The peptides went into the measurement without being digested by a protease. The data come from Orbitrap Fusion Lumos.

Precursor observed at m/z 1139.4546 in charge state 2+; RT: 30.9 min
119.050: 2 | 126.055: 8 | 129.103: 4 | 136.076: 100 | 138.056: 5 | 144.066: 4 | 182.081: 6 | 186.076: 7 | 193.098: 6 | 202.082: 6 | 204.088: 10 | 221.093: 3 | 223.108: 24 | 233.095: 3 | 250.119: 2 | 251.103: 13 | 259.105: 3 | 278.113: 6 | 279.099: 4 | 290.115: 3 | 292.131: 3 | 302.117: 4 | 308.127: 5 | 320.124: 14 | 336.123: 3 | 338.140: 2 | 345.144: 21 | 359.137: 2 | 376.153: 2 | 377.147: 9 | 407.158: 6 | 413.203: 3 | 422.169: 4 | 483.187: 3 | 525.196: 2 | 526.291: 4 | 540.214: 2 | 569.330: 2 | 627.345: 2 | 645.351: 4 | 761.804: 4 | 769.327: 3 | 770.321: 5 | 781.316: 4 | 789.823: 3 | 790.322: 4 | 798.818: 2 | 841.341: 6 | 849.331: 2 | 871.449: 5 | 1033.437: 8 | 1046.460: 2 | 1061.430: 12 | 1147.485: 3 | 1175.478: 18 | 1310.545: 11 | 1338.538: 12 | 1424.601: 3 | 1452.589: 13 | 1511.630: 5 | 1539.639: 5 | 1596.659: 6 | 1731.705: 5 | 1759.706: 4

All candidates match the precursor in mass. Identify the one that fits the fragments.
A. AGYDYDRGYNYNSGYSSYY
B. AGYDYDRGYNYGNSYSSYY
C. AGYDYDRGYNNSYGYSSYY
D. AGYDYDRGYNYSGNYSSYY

A; AGYDYDRGYNYNSGYSSYY. Totals of matched b and y ions: 14 for A, 11 for B, 12 for C and 11 for D.

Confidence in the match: 0.99
Labelled peaks:
182.08 → y1
345.14 → y2
292.13 → b3
407.16 → b4
841.34 → b7
1061.43 → b9
1175.48 → b10
1338.54 → b11
1452.59 → b12
1539.64 → b13
770.32 → b13++
1596.66 → b14
798.82 → b14++
1759.71 → b15
761.80 → b13-NH3++
789.82 → b14-H2O++
790.32 → b14-NH3++
1033.44 → a9
1147.49 → a10
1310.55 → a11
1511.63 → a13
1731.71 → a15
193.10 → int(GY-CO)
202.08 → int(NS)
221.09 → int(GY)
223.11 → int(YS-CO)
233.10 → int(YS-H2O)
250.12 → int(YN-CO)
251.10 → int(YS)
259.11 → int(NSG)
278.11 → int(YN)
279.10 → int(YD)
290.12 → int(SGY-H2O)
308.13 → int(SGY)
422.17 → int(YNSG)
136.08 → immonium Y